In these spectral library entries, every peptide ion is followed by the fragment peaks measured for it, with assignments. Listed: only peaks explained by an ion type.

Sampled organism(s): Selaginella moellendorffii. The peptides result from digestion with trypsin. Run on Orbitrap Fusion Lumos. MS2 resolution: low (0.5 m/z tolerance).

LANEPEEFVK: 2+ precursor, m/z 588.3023
579.64, 100.0 = p-H2O++
748.59, 80.9 = y6
991.71, 44.9 = y8
749.60, 34.9 = y6 M+1
992.69, 20.8 = y8 M+1
428.33, 19.8 = b4
877.66, 17.8 = y7
1029.76, 10.7 = b9
400.48, 8.5 = a4
1030.71, 7.1 = b9 M+1
878.66, 6.3 = y7 M+1
1062.76, 6.1 = y9
246.23, 6.1 = y2
783.47, 5.4 = b7
633.55, 4.9 = y5-H2O
654.56, 4.6 = b6
731.63, 4.5 = y6-NH3
930.69, 4.0 = b8
Assignment confidence: 0.99

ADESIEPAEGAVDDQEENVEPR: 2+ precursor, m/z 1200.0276
1755.10, 100.0 = y16
1756.08, 86.7 = y16 M+1
1230.75, 42.2 = y10
1457.88, 35.6 = y13
1115.78, 30.4 = y9
942.80, 23.1 = b9 or y17++
1169.91, 22.1 = b12
1000.71, 20.7 = y8
878.22, 17.4 = y16++
1329.90, 16.9 = y11
1866.09, 16.3 = y17-H2O
1231.67, 14.5 = y10 M+1
1400.99, 13.1 = y12
1170.82, 12.9 = b12 M+1
924.72, 12.5 = b9-H2O
1284.88, 10.7 = b13
999.24, 10.4 = y18++
1330.76, 10.2 = y11 M+1
1116.75, 7.5 = y9 M+1
743.57, 6.5 = y6
1982.19, 6.3 = b19-NH3
498.35, 5.9 = b5-H2O
Assignment confidence: 0.99